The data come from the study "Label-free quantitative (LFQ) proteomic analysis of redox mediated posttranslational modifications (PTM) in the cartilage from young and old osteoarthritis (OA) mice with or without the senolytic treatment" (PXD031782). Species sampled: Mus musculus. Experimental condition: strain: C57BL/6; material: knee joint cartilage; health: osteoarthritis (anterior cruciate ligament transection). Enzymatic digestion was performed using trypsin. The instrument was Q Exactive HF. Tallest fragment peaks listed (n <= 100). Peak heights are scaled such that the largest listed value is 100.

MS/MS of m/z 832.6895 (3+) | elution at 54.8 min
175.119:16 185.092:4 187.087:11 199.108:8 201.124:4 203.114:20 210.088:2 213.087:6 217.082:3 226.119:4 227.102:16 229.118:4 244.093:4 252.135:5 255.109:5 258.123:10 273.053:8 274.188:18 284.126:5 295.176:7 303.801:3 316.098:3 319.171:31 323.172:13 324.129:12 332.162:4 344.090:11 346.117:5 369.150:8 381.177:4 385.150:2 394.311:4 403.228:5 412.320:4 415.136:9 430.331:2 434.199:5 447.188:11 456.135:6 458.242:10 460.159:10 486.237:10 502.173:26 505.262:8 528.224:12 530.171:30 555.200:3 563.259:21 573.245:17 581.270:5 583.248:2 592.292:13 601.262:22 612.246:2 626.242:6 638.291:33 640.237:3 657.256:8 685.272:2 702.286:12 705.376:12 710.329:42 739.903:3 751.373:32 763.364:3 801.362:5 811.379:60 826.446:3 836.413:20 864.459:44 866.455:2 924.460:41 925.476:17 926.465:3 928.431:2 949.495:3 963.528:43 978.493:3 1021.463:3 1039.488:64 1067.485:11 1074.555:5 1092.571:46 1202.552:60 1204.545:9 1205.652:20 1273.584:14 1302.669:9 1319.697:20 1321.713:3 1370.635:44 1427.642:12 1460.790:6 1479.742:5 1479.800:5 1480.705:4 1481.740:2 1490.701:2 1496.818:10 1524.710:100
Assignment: C(+39.99)EAWTDPEPGPAYDLTFC(+57.02)EVR (0.75)
Measured neutral mass: 2495.047 Da
Identified fragments:
175.119  y1
185.092  internal DP-CO
199.108  internal PE-CO
201.124  internal DL-CO
213.087  internal DP
217.082  internal TD
226.119  internal GPA
227.102  internal PE
229.118  internal DL
252.135  internal PGP
258.123  internal AW
273.053  b2
274.188  y2
284.126  internal EPG
316.098  a3
323.172  internal PGPA
332.162  internal PAY
344.090  b3
381.177  internal PEPG
403.228  y3
447.188  internal PAYD
486.237  internal PGPAY
502.173  a4
530.171  b4
563.259  y4
601.262  internal PGPAYD
710.329  y5
811.379  y6
924.460  y7
1021.463  y8-H2O
1039.488  y8
1202.552  y9
1273.584  y10
1370.635  y11
1427.642  y12
1524.710  y13